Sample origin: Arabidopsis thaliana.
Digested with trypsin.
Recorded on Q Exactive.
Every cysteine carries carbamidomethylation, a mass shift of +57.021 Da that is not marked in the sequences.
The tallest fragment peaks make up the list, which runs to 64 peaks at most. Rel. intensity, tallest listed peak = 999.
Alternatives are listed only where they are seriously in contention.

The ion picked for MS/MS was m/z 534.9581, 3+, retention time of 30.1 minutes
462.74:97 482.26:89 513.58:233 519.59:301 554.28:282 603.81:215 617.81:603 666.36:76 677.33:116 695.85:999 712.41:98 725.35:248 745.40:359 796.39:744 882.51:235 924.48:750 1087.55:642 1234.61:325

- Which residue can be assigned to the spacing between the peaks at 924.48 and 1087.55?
  With a residue mass of 163.06, tyrosine (Y) matches the gap of 163.07.

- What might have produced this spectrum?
  #1 IVGVFYKANEYATK, 99%

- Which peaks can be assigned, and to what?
  462.74 is y(8)^2, 482.26 is y(4), 617.81 is y(10)^2, 695.85 is y(12)^2, 725.35 is y(6), 745.40 is y(13)^2, 796.39 is y(7), 924.48 is y(8), 1087.55 is y(9), 1234.61 is y(10)

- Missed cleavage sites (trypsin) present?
  1 (after K7).

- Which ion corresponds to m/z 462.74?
  Peak at m/z 462.74, assigned y(8)^2: the last 8 residues (KANEYATK), charge 2+.